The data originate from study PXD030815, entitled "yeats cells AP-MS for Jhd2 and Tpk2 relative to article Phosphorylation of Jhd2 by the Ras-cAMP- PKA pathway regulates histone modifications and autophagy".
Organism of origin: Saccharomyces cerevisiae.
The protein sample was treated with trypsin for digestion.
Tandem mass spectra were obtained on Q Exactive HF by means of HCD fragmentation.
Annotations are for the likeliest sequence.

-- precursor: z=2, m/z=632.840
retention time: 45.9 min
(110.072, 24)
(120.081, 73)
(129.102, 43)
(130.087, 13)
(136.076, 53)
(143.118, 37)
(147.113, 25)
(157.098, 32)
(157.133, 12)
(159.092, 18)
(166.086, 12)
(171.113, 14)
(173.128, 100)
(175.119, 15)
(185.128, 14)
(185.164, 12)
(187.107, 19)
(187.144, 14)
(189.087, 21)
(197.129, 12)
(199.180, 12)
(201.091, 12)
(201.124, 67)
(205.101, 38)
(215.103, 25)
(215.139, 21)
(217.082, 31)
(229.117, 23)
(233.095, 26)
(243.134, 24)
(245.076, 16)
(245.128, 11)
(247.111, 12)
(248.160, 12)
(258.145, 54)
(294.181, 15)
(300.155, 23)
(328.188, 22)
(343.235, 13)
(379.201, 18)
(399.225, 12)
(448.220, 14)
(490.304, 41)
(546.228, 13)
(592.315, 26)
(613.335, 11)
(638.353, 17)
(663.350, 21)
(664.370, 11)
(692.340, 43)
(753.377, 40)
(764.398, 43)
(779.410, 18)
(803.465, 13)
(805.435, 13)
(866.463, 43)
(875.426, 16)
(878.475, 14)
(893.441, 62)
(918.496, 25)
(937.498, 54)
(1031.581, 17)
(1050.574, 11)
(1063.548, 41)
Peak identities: y1 at 147.113 | y2 at 294.181 | y6 at 638.353 | y7 at 753.377 | y8 at 866.463 | y9 at 937.498 | y10 at 1050.574 | b2 at 215.103 | b3 at 328.188 | b4 at 399.225 | y1-H2O at 129.102 | y1-NH3 at 130.087 | a2 at 187.107 | internal-TGV at 258.145 | internal-DIA at 300.155 | imm. F at 120.081
Peptide: VDIAIDSTGVFK [very high, 99%]
Modifications: none; Intensity explained: 30%; Cleavages seen: 7 of 11; Taxon: Saccharomyces cerevisiae; Observed mass: 1263.665 Da; Termini: one end was not made by the enzyme; Order not fixed by the main ion series: V1-D2, S7-V10